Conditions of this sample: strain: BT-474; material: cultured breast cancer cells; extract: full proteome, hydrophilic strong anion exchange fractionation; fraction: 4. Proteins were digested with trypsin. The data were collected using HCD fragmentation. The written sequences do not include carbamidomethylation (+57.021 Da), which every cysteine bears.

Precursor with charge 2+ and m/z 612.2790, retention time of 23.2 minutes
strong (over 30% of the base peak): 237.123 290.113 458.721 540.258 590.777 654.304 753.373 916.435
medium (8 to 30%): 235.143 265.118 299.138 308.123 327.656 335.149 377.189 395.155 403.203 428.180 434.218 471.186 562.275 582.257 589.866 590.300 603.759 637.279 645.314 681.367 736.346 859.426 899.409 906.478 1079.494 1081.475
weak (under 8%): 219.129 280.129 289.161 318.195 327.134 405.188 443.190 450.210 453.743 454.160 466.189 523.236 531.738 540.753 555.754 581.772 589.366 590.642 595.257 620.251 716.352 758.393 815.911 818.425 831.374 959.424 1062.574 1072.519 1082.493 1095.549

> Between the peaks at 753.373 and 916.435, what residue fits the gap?
Measured gap 163.062 versus residue mass 163.063: a match to tyrosine (Y).

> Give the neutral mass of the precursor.
Computed: 1222.543 Da. Method: (m/z − 1.00728) × 2.

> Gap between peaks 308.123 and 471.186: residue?
It works out to 163.063, which fits tyrosine (Y) (residue mass 163.063).

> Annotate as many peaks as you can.
y2 (289.161) | y3 (403.203) | y4 (540.258) | y5 (654.304) | y5²⁺ (327.656) | y6 (753.373) | y6²⁺ (377.189) | y7 (916.435) | y7²⁺ (458.721) | y8 (1079.494) | b2 (308.123) | b3 (471.186) | y4-NH3 (523.236) | y5-NH3 (637.279) | y6-NH3 (736.346) | y7-NH3 (899.409) | y7-NH3²⁺ (450.210) | y8-NH3²⁺ (531.738) | b2-H2O (290.113) | a2 (280.129) | a3 (443.190) | internal-YY-CO (299.138) | internal-YY (327.134)

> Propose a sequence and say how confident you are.
[Carbamyl]-TYYVNHNNR - confident

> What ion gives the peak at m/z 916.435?
m/z 916.435 represents y7, namely the last 7 residues (YVNHNNR), charge 1+.

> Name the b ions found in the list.
b2 and b3.